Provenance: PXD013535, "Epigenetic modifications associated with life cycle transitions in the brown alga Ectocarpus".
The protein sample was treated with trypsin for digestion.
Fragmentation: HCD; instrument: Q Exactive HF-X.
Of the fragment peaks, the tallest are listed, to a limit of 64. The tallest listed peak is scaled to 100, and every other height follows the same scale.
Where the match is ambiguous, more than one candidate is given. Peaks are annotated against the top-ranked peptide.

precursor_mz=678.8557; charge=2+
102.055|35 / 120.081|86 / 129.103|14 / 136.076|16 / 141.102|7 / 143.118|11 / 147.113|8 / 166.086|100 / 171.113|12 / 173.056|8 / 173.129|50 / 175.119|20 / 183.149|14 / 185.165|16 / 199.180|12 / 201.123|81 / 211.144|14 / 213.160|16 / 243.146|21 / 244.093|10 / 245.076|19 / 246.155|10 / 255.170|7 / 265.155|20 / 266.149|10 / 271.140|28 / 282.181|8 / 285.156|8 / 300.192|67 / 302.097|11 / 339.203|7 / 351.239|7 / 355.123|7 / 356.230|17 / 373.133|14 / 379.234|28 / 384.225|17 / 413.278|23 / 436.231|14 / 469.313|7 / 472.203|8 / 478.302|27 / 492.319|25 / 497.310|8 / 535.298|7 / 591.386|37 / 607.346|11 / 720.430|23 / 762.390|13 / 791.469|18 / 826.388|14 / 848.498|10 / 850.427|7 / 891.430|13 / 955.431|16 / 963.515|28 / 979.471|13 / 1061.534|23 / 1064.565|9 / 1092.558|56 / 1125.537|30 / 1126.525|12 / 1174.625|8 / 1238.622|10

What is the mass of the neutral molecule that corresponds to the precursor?
With 1.00728 as the proton mass, (m/z − 1.00728) × 2 = 1355.697 Da.

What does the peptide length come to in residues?
Its length is 13 residues.

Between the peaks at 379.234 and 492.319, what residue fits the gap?
The separation is 113.085, consistent with leucine or isoleucine (L/I) at residue mass 113.084.

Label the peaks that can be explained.
166.086 [y1], 120.081 [imm(F)], 1092.558 [b11], 591.386 [b6], 102.055 [imm(E)], 963.515 [b10], 379.234 [b4], 478.302 [PPALV internal], 492.319 [b5], 720.430 [b7], 265.155 [y2], 791.469 [b8], 373.133 [EAGD internal], 211.144 [b2], 183.149 [a2], 607.346 [PPALVE internal], 302.097 [GDE internal], 244.093 [AGD internal], 266.149 [PPA internal], 1064.565 [a11], 282.181 [PAL internal], 351.239 [a4]

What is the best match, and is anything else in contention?
LPPALVEAGDEVF (confidence 99%)

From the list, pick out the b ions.
b2, b4, b5, b6, b7, b8, b10 and b11.

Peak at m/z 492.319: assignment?
At m/z 492.319 the ion is b5, which denotes the first 5 residues (LPPAL), charge 1+.

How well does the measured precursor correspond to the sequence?
The calculated value is m/z 678.8559, and the resulting error is -0.3 ppm.